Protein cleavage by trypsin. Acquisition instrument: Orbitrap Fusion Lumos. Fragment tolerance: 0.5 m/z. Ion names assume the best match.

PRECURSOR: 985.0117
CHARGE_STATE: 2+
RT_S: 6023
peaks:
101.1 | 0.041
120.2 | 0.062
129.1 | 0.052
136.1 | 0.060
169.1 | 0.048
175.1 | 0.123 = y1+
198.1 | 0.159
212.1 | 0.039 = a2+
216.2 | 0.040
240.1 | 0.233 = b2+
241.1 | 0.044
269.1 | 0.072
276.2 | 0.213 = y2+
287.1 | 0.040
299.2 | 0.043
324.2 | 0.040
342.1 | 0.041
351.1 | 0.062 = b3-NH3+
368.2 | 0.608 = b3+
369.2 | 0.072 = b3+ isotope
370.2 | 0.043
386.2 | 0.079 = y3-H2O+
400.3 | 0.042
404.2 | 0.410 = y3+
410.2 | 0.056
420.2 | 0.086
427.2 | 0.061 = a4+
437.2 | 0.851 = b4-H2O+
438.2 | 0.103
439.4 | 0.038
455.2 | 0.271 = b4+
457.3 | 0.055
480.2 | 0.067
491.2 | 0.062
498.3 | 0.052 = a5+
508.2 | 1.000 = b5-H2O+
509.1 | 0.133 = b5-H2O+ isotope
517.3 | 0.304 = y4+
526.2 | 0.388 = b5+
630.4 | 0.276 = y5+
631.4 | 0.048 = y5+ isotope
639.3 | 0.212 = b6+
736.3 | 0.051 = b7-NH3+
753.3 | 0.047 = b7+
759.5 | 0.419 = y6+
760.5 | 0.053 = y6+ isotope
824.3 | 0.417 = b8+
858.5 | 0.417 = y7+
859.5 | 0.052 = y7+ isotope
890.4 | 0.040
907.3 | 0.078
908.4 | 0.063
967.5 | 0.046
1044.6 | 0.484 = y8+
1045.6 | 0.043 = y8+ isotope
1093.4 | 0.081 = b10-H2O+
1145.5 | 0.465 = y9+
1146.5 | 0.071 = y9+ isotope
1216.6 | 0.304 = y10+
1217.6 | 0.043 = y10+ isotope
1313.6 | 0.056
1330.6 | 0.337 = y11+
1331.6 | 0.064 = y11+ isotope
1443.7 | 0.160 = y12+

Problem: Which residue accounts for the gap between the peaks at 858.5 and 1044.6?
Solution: The peaks are 186.1 apart, matching tryptophan (W) with residue mass 186.1.

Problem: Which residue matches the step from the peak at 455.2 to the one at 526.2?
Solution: The peaks are 71.0 apart, matching alanine (A) with residue mass 71.0.

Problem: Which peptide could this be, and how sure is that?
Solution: [Gln->pyro-Glu]-QQQSALNATWVELLQTR, probability 99%

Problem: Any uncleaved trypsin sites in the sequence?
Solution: None.

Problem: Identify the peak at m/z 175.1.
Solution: The peak at m/z 175.1 belongs to y1+, i.e. the last residue (R), charge 1+.